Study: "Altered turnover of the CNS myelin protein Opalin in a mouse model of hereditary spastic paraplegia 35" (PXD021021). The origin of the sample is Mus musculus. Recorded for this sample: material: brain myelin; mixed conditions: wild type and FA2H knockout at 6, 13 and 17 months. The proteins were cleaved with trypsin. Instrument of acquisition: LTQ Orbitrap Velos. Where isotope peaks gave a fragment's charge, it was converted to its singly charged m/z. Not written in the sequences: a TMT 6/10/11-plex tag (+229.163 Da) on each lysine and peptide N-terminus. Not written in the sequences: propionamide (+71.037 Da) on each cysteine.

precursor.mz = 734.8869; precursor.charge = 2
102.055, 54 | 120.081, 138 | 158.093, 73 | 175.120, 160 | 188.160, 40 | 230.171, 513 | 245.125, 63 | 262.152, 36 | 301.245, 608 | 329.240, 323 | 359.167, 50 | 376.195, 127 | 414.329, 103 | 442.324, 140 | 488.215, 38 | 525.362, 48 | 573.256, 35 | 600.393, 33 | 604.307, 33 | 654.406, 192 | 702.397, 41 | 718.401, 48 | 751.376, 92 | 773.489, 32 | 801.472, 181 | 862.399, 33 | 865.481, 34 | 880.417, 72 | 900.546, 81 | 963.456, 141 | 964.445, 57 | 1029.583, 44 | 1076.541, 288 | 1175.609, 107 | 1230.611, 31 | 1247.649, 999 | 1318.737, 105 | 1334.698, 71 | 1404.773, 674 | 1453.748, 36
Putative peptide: VLM[+15.9949]EFVENSR 0.99
Modified residues: oxidation on M3; Formula: C61[13C]4H106N15[15N]O20S; Calculated mass: 1467.7595 Da; Error: -0.1 ppm; Share of listed intensity explained: 61%; Cleavages seen: 8 of 9; From protein: Choline transporter-like protein 1 (Slc44a1, Q6X893); Protein positions: 620-629; Species: Mus musculus; Order taken from the database: V6-E7
Ion assignments: 102.055 (Imm-E); 120.081 (Imm-F); 158.093 (y1-17); 175.120 (y1); 230.171 (intact tag); 245.125 (y2-17); 262.152 (y2); 301.245 (a1); 329.240 (b1); 359.167 (y3-17); 376.195 (y3); 414.329 (a2); 442.324 (b2); 488.215 (y4-17); 525.362 (b3-64); 604.307 (y5); 654.406 (b4-64); 718.401 (b4); 751.376 (y6); 801.472 (b5-64); 880.417 (y7); 900.546 (b6-64); 963.456 (y8-64); 1029.583 (b7-64); 1076.541 (y9-64)